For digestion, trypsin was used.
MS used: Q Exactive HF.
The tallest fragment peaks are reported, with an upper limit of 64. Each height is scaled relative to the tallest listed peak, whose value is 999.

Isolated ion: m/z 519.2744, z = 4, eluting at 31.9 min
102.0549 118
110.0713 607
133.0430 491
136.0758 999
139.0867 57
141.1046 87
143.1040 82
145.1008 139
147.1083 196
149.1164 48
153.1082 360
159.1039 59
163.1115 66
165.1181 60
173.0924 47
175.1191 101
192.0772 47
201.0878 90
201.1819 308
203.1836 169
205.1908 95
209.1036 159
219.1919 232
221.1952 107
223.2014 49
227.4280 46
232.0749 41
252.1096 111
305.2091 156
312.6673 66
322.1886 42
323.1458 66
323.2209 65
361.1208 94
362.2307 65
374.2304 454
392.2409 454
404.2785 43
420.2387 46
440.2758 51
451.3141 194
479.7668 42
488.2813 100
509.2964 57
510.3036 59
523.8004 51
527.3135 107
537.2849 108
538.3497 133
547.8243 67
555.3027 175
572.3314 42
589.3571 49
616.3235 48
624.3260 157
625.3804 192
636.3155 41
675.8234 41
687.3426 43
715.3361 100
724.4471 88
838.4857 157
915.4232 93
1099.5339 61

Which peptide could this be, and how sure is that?
(itraq8)-SYC(cam)AEIAHNVSSK(itraq8) [99%]

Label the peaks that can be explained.
y1 451.3141
y2 538.3497
y3 625.3804
y4 724.4471
y5 838.4857
y6++ 488.2813
y7++ 523.8004
b1 392.2409
b2 555.3027
b3 715.3361
b5 915.4232
b7 1099.5339
b9++ 675.8234
y6-NH3++ 479.7668
a2 527.3135
a3 687.3426
int AE-CO 173.0924
int AE 201.0878
int AH 209.1036
int C(cam)A 232.0749
int HN 252.1096
int IAH 322.1886
int AHN 323.1458
E immonium 102.0549
H immonium 110.0713
C(cam) immonium 133.0430
Y immonium 136.0758
intact tag 305.2091

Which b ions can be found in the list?
b1, b2, b3, b5, b7 and b9.

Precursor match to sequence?
Calculated m/z 519.2766 implies an error of -4.3 ppm.

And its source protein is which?
Ribosomal protein L32 (A0A8C2RW52), residues 94 to 106 (other genes whose proteins hold it: 4).

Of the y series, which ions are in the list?
y1, y2, y3, y4, y5, y6 and y7.